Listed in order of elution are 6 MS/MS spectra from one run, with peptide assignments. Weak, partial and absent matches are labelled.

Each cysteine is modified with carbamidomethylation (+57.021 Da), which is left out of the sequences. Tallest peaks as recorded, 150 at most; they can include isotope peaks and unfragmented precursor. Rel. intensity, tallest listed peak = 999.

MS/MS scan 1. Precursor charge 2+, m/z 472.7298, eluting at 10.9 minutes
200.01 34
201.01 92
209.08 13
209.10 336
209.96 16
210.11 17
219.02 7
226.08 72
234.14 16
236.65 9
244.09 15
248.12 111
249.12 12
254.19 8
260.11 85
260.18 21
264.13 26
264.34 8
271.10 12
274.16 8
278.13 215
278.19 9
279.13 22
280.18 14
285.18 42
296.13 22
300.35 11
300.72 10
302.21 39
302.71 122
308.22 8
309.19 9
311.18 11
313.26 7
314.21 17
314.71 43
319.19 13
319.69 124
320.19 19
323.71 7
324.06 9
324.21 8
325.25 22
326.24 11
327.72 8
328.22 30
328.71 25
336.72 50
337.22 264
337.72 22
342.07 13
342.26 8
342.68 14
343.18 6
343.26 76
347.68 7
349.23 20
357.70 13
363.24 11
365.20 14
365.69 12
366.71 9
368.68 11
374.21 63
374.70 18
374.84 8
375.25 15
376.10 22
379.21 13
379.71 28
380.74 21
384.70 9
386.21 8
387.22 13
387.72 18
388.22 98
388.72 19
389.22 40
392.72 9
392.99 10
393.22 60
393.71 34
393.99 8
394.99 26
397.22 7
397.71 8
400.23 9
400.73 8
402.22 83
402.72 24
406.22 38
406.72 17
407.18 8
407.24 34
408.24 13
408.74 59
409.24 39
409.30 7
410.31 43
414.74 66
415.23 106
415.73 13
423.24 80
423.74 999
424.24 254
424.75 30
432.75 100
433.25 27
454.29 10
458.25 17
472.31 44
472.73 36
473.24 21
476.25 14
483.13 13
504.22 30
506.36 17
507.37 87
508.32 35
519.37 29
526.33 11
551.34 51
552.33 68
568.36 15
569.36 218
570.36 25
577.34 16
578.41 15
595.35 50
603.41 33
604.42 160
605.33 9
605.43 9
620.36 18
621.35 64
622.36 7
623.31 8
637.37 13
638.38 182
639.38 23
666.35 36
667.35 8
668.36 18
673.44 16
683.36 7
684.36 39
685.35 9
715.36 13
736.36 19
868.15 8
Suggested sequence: AHS(ph)PER(+6)R(+6)
Est. probability: 99%
Other candidates: -
PTMs: phosphorylation on S3, a heavy SILAC label on R6 and a heavy SILAC label on R7
Theoretical neutral mass: 943.4428 Da
Bond coverage: 3 of 6
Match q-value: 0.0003
Precursor neutral mass: 943.445 Da
Residues the ladder does not order: A1-H2, P4-E5
Ion assignments: 209.10 -> b2, 210.11 -> b2 13C, 278.13 -> b3-H3PO4, 279.13 -> b3-H3PO4 13C, 285.18 -> y4^2, 319.69 -> y5-H3PO4^2, 320.19 -> y5-H3PO4^2 13C, 325.25 -> y2-H2O, 326.24 -> y2-NH3, 343.26 -> y2, 368.68 -> y5^2, 376.10 -> b3, 388.22 -> y6-H3PO4^2, 388.72 -> y6-H3PO4^2 13C, 389.22 -> int(PER(+6)), 423.74 -> precursor-H3PO4^2, 424.24 -> precursor-H3PO4^2 13C, 472.73 -> precursor^2, 504.22 -> b5-H3PO4, 551.34 -> y4-H2O, 552.33 -> y4-NH3, 569.36 -> y4, 570.36 -> y4 13C, 638.38 -> y5-H3PO4, 639.38 -> y5-H3PO4 13C, 666.35 -> b6-H3PO4, 667.35 -> b6-H3PO4 13C, 736.36 -> y5

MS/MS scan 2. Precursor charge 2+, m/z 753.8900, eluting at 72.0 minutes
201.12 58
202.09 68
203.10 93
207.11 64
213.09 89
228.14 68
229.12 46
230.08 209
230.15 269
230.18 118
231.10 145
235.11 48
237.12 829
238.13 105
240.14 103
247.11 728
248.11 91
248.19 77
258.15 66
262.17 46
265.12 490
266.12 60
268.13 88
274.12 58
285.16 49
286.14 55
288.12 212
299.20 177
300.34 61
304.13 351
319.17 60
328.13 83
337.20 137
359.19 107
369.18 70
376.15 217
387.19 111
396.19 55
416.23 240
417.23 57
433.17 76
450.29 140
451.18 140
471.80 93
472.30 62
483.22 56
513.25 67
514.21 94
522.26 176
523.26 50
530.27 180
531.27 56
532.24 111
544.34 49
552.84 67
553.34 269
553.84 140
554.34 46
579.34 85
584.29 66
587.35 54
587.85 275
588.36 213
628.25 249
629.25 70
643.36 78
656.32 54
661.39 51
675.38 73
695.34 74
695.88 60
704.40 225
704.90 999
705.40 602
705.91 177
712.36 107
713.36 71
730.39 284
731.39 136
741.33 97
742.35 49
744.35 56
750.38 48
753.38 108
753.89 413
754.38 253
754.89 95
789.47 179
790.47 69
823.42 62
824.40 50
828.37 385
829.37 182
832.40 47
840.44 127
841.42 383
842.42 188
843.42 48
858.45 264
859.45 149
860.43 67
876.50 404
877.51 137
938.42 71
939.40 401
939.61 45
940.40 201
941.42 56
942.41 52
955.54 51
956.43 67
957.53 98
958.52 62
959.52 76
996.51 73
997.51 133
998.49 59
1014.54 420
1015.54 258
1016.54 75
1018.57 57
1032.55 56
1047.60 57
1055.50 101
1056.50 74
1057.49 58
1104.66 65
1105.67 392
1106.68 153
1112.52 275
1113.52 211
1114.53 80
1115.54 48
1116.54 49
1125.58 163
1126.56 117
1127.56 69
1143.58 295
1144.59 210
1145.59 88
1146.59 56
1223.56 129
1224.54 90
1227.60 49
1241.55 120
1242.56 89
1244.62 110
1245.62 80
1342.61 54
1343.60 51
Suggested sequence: SFS(ph)PK(+4)SPLELGEK(+4)
Est. probability: 95%
Other candidates: -
PTMs: phosphorylation on S3, a SILAC label on K5 and a SILAC label on K13
Theoretical neutral mass: 1505.7618 Da
Bond coverage: 7 of 12
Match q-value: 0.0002
Precursor neutral mass: 1505.765 Da
Residues the ladder does not order: S1-F2, P4-K5, P7-E9, E12-K13
Ion assignments: 207.11 -> a2, 235.11 -> b2, 262.17 -> y2-H2O, 304.13 -> b3-H3PO4, 337.20 -> y3, 450.29 -> y4, 544.34 -> y10-H2O^2, 553.34 -> y10^2, 553.84 -> y10^2 13C, 554.34 -> y10^2 13C2, 587.85 -> y11-H3PO4^2, 588.36 -> y11-H3PO4^2 13C, 661.39 -> y12-H3PO4^2, 675.38 -> y6-NH3, 704.90 -> precursor-H3PO4^2, 705.40 -> precursor-H3PO4^2 13C, 705.91 -> precursor-H3PO4^2 13C2, 753.89 -> precursor^2, 789.47 -> y7, 790.47 -> y7 13C, 876.50 -> y8, 877.51 -> y8 13C, 959.52 -> b9-H3PO4, 1105.67 -> y10, 1106.68 -> y10 13C, 1227.60 -> b11

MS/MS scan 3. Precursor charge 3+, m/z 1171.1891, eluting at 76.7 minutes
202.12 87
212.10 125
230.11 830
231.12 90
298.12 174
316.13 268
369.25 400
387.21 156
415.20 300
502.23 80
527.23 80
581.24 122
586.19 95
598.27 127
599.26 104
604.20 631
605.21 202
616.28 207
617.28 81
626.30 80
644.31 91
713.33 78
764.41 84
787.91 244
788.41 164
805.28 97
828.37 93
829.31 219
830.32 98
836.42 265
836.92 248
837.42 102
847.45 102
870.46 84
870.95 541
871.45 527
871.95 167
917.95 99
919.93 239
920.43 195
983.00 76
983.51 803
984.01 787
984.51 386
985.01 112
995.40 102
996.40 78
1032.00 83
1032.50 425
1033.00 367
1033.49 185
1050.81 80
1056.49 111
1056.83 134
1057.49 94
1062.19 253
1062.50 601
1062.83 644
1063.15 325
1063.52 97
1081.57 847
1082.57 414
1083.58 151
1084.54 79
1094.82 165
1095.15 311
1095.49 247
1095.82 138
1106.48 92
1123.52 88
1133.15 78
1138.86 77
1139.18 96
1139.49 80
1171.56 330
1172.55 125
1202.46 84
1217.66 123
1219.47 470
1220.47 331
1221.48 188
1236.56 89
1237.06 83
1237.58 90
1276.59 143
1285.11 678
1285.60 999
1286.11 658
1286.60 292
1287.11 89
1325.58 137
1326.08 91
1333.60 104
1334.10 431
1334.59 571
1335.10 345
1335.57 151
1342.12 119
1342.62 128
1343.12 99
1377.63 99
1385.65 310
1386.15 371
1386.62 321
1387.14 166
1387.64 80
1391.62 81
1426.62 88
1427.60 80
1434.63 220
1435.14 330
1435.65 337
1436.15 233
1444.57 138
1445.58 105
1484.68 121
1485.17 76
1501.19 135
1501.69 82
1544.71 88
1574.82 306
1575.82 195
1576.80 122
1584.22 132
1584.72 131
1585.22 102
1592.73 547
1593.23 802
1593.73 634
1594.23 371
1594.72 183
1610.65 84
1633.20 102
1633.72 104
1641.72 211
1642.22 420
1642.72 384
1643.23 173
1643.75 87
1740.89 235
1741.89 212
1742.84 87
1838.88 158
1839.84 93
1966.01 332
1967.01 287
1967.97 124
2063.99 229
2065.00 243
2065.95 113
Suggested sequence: TQPS(ph)M(ox)VSNPGSCSDPQPSPEMKPHSYLDAIR isolated at M+2
Est. probability: 80%
Other candidates: T(ph)QPSM(ox)VSNPGSCSDPQPSPEMKPHSYLDAIR isolated at M+2, probability 5%
These differ only in where the modification sits.
Precursor neutral mass: 3510.545 Da (M+2 peak)
Ion assignments, assuming the first: 202.12 -> a2, 212.10 -> b2-H2O, 230.11 -> b2, 231.12 -> b2 13C, 713.33 -> int(PHSYLD), 870.95 -> y15^2, 871.45 -> y15^2 13C, 871.95 -> y15^2 13C2, 983.51 -> y17^2, 984.01 -> y17^2 13C, 984.51 -> y17^2 13C2, 985.01 -> y17^2 13C3, 1032.00 -> y18-H2O^2, 1032.50 -> y18-NH3^2, 1033.00 -> y18-NH3^2 13C, 1033.49 -> y18-NH3^2 13C2, 1084.54 -> y19^2, 1236.56 -> y22^2, 1237.06 -> y22^2 13C, 1276.59 -> y23-NH3^2, 1285.11 -> y23^2, 1285.60 -> y23^2 13C, 1286.11 -> y23^2 13C2, 1333.60 -> y24-NH3^2, 1334.10 -> y24-NH3^2 13C, 1334.59 -> y24-NH3^2 13C2, 1335.10 -> y24-NH3^2 13C3, 1342.12 -> y24^2, 1342.62 -> y24^2 13C, 1343.12 -> y24^2 13C2, 1385.65 -> y25^2, 1386.15 -> y25^2 13C, 1740.89 -> y15, 1741.89 -> y15 13C, 1966.01 -> y17, 1967.01 -> y17 13C, 2063.99 -> y18-NH3, 2065.00 -> y18-NH3 13C

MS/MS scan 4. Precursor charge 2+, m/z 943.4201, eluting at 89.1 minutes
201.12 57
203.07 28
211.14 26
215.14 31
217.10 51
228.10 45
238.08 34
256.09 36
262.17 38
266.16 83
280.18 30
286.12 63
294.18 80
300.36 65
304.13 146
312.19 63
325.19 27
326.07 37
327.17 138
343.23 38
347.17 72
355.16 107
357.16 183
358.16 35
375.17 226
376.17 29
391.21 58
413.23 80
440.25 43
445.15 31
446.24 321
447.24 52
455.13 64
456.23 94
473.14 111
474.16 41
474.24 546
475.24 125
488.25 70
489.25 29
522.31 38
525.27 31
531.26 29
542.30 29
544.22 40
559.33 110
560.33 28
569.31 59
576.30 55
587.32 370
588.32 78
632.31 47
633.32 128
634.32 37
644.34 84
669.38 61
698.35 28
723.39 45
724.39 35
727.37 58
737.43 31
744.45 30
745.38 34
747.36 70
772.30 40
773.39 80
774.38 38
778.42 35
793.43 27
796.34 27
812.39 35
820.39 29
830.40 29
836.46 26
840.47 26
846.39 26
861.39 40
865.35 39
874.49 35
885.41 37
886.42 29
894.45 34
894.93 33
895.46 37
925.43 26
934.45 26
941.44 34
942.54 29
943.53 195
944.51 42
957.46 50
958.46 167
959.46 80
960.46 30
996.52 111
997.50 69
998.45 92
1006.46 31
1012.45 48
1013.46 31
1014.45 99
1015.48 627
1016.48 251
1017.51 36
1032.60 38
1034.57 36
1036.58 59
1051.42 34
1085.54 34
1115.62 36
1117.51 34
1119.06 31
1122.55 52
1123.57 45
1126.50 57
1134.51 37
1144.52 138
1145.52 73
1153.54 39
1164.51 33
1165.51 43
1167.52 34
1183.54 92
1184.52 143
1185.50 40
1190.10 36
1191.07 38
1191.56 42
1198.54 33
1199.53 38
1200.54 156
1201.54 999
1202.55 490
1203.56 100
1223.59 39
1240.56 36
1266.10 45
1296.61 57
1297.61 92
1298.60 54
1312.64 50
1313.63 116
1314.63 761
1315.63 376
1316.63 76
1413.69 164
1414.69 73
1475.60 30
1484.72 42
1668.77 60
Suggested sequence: FS(ph)SAVLGEGPNNGYFDK(+4)
Est. probability: 90%
Other candidates: FSS(ph)AVLGEGPNNGYFDK(+4), probability 5%
These differ only in where the modification sits.
PTMs: phosphorylation on S2 and a SILAC label on K17
Theoretical neutral mass: 1884.8233 Da
Bond coverage: 11 of 16
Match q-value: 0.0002
Precursor neutral mass: 1884.826 Da
Residues the ladder does not order: F1-A4, P10-N11, D16-K17
Ion assignments, assuming the first: 217.10 -> b2-H3PO4, 266.16 -> y2, 304.13 -> b3-H3PO4, 326.07 -> int(S(ph)SA), 375.17 -> b4-H3PO4, 376.17 -> b4-H3PO4 13C, 413.23 -> y3, 445.15 -> a4, 455.13 -> b4-H2O, 473.14 -> b4, 474.24 -> b5-H3PO4, 475.24 -> b5-H3PO4 13C, 576.30 -> y4, 587.32 -> b6-H3PO4, 588.32 -> b6-H3PO4 13C, 633.32 -> y5, 634.32 -> y5 13C, 644.34 -> b7-H3PO4, 698.35 -> y13-H2O^2, 747.36 -> y6, 773.39 -> b8-H3PO4, 774.38 -> b8-H3PO4 13C, 830.40 -> b9-H3PO4, 941.44 -> y8-NH3, 958.46 -> y8, 959.46 -> y8 13C, 998.45 -> y9-NH3, 1015.48 -> y9, 1016.48 -> y9 13C, 1126.50 -> y10-H2O, 1144.52 -> y10, 1145.52 -> y10 13C, 1184.52 -> y11-NH3, 1201.54 -> y11, 1202.55 -> y11 13C, 1203.56 -> y11 13C2, 1296.61 -> y12-H2O, 1297.61 -> y12-NH3, 1314.63 -> y12, 1315.63 -> y12 13C, 1316.63 -> y12 13C2, 1413.69 -> y13, 1414.69 -> y13 13C

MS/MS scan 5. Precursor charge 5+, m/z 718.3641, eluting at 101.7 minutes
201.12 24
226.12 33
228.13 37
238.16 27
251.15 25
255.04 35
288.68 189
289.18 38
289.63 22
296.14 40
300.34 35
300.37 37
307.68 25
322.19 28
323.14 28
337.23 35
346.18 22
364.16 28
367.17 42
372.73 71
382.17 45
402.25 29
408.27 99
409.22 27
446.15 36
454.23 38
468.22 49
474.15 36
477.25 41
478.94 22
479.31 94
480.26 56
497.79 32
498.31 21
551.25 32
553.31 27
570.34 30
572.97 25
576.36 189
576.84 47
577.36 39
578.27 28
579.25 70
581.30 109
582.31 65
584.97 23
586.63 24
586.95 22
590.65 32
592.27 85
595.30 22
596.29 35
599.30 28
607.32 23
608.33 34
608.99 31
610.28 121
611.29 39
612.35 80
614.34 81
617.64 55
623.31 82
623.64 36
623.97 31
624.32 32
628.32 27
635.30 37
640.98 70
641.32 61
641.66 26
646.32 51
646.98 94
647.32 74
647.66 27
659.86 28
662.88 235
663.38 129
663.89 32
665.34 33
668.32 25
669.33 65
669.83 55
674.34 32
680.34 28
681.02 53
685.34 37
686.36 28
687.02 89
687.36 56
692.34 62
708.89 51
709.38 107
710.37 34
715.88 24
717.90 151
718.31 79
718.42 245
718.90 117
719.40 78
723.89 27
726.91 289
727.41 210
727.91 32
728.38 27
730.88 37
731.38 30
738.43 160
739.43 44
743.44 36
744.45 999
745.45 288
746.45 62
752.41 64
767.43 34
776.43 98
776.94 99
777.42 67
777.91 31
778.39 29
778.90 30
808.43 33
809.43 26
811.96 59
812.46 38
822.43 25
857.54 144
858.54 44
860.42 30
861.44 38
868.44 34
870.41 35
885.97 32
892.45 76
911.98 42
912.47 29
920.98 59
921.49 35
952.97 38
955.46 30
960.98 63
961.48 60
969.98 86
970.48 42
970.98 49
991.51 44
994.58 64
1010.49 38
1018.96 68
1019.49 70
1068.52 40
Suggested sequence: SS(ph)PQLDPLR(+6)K(+4)S(ph)PTMEQAVQTASAHLPAPAAVGR(+6)
Est. probability: 55%
Other candidates: S(ph)SPQLDPLR(+6)K(+4)S(ph)PTMEQAVQTASAHLPAPAAVGR(+6), probability 30%; SS(ph)PQLDPLR(+6)K(+4)SPT(ph)MEQAVQTASAHLPAPAAVGR(+6), probability 5%
These differ only in where the modification sits.
Precursor neutral mass: 3586.784 Da
Ion assignments, assuming the first: 226.12 -> int(PQ), 228.13 -> int(VQ), 238.16 -> y2, 251.15 -> int(HL), 255.04 -> b2, 288.68 -> y6^2, 289.18 -> y6^2 13C, 296.14 -> int(SAH), 322.19 -> int(AHL), 337.23 -> y3, 367.17 -> int(ASAH), 372.73 -> y8^2, 382.17 -> b4-H3PO4, 408.27 -> y4, 409.22 -> int(SAHL), 454.23 -> int(PQLD), 479.31 -> y5, 497.79 -> y10^2, 576.36 -> y6, 576.84 -> y12^2, 610.28 -> b6-H3PO4, 612.35 -> y13^2, 662.88 -> y14^2, 663.38 -> y14^2 13C, 726.91 -> y15^2, 727.41 -> y15^2 13C, 727.91 -> y15^2 13C2, 744.45 -> y8, 745.45 -> y8 13C, 746.45 -> y8 13C2, 767.43 -> y16-H2O^2, 776.43 -> y16^2, 811.96 -> y17^2, 812.46 -> y17^2 13C, 857.54 -> y9, 858.54 -> y9 13C, 870.41 -> b15-H3PO4^2, 969.98 -> b17-H3PO4^2, 970.48 -> b17-H3PO4^2 13C, 970.98 -> b17-H3PO4^2 13C2, 994.58 -> y10, 1018.96 -> b17^2, 1068.52 -> b18^2

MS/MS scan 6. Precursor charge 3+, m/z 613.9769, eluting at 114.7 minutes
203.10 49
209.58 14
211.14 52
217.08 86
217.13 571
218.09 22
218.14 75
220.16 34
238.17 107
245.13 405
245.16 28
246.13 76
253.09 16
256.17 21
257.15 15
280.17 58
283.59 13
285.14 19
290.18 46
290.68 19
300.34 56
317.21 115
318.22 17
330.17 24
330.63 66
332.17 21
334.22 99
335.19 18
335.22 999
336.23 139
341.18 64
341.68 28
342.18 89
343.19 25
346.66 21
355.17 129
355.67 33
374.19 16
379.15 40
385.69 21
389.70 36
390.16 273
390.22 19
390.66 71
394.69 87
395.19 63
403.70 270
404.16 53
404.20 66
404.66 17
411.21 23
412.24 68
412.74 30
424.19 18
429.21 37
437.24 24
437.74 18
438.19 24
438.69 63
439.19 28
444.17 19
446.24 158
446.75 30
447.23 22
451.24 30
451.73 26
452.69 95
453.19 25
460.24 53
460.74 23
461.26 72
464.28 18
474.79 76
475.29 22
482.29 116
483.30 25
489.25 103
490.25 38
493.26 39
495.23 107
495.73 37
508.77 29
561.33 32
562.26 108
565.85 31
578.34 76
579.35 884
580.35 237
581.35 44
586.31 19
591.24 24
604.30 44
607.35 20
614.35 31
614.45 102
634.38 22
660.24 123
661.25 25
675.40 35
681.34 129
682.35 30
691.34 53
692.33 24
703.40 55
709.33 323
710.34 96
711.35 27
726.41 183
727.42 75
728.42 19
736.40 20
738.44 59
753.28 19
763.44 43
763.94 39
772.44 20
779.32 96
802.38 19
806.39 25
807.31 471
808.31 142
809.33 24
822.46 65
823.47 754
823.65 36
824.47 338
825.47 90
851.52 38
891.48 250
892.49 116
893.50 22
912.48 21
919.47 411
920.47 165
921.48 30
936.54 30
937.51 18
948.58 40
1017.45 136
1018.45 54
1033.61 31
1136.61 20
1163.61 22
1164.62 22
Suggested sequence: SES(ph)NR(+6)FPLPFPFPSK(+4)
Est. probability: 90%
Other candidates: S(ph)ESNR(+6)FPLPFPFPSK(+4), probability 10%
These differ only in where the modification sits.
PTMs: phosphorylation on S3, a heavy SILAC label on R5 and a SILAC label on K15
Theoretical neutral mass: 1838.9002 Da
Bond coverage: 10 of 14
Precursor neutral mass: 1838.909 Da
Residues the ladder does not order: S1-E2, S3-R5, S14-K15
Ion assignments, assuming the first: 211.14 -> int(PL), 217.08 -> b2, 217.13 -> int(FP-CO), 218.09 -> b2 13C, 218.14 -> int(FP-CO) 13C, 220.16 -> y2-H2O, 238.17 -> y2, 245.13 -> int(FP), 246.13 -> int(FP) 13C, 290.18 -> y5^2, 290.68 -> y5^2 13C, 317.21 -> y3-H2O, 318.22 -> y3-H2O 13C, 330.63 -> b5^2, 335.22 -> y3, 336.23 -> y3 13C, 342.18 -> int(PFP), 343.19 -> int(PFP) 13C, 355.17 -> b6-H3PO4^2, 355.67 -> b6-H3PO4^2 13C, 403.70 -> b7-H3PO4^2, 404.16 -> b6^2, 404.20 -> b7-H3PO4^2 13C, 404.66 -> b6^2 13C, 412.24 -> y7^2, 412.74 -> y7^2 13C, 429.21 -> int(PFPS), 444.17 -> b7-NH3^2, 452.69 -> b7^2, 453.19 -> b7^2 13C, 460.24 -> b8-H3PO4^2, 460.74 -> b8-H3PO4^2 13C, 464.28 -> y4-H2O, 482.29 -> y4, 483.30 -> y4 13C, 489.25 -> int(PFPF), 490.25 -> int(PFPF) 13C, 508.77 -> b9-H3PO4^2, 561.33 -> y5-H2O, 562.26 -> b5-H3PO4, 579.35 -> y5, 580.35 -> y5 13C, 581.35 -> y5 13C2, 586.31 -> int(PFPFP), 591.24 -> int(S(ph)NR(+6)F), 660.24 -> b5, 661.25 -> b5 13C, 709.33 -> b6-H3PO4, 710.34 -> b6-H3PO4 13C, 711.35 -> b6-H3PO4 13C2, 726.41 -> y6, 727.42 -> y6 13C, 728.42 -> y6 13C2, 763.44 -> y13-H3PO4^2, 763.94 -> y13-H3PO4^2 13C, 779.32 -> a6, 806.39 -> b7-H3PO4, 807.31 -> b6, 808.31 -> b6 13C, 823.47 -> y7, 824.47 -> y7 13C, 825.47 -> y7 13C2, 919.47 -> b8-H3PO4, 920.47 -> b8-H3PO4 13C, 921.48 -> b8-H3PO4 13C2, 936.54 -> y8, 1017.45 -> b8, 1018.45 -> b8 13C, 1033.61 -> y9, 1163.61 -> b10-H3PO4, 1164.62 -> b10-H3PO4 13C

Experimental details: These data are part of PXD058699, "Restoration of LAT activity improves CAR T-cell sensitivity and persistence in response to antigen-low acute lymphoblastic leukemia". The specimen is from Homo sapiens. Conditions of this sample: strain: Jurkat (CD22BBz CAR clone) co-incubated with NALM6; material: cells; time: 15 min co-incubation; extract: phosphopeptides (TiO2 and Fe-NTA enrichment); fraction: high pH fraction 11. The proteins underwent trypsin digestion. The measurements used Q Exactive HF-X as the mass spectrometer and HCD for fragmentation.